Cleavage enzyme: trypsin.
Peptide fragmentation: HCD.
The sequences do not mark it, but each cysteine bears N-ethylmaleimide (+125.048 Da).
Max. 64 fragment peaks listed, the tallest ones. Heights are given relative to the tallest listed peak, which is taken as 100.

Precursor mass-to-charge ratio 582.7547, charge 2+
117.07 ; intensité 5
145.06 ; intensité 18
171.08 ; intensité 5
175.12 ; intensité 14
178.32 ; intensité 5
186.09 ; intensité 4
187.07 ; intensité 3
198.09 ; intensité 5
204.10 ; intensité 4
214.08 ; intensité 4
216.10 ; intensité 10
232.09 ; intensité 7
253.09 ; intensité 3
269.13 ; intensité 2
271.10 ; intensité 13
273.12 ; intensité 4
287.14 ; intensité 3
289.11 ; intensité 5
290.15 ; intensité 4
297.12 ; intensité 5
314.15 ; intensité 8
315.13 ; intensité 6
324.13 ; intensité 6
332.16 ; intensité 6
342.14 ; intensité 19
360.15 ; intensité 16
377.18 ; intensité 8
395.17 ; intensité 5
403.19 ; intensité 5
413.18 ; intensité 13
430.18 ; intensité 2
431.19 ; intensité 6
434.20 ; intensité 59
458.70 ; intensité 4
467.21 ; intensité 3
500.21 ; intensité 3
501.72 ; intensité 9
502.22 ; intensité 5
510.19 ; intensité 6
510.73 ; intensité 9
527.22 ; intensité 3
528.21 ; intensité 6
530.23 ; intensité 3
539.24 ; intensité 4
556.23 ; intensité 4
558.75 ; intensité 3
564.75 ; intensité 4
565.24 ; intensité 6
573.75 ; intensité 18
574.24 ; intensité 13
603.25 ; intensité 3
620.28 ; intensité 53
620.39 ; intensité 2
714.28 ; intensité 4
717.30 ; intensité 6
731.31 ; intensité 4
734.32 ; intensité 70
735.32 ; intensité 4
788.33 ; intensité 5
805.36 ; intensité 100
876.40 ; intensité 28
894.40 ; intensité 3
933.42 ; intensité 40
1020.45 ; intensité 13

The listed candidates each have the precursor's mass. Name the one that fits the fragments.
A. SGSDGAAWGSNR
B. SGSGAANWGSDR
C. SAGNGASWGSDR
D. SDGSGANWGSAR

Answer: B (SGSGAANWGSDR).

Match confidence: 0.99
Identified fragments: 175.12 y1, 290.15 y2, 377.18 y3, 434.20 y4, 620.28 y5, 734.32 y6, 805.36 y7, 876.40 y8, 933.42 y9, 467.21 y9^2, 1020.45 y10, 510.73 y10^2, 539.24 y11^2, 145.06 b2, 232.09 b3, 289.11 b4, 360.15 b5, 431.19 b6, 731.31 b8, 788.33 b9, 273.12 y2-NH3, 603.25 y5-NH3, 717.30 y6-NH3, 430.18 y8-NH3^2, 458.70 y9-NH3^2, 501.72 y10-H2O^2, 502.22 y10-NH3^2, 530.23 y11-H2O^2, 214.08 b3-H2O, 271.10 b4-H2O, 342.14 b5-H2O, 413.18 b6-H2O, 527.22 b7-H2O, 528.21 b7-NH3, 714.28 b8-NH3, 117.07 a2, 204.10 a3, 332.16 a5, 573.75 precursor-H2O^2, 574.24 precursor-NH3^2, 186.09 int(AN), 198.09 int(SGA-H2O), 216.10 int(SGA), 287.14 int(SGAA), 314.15 int(GAAN)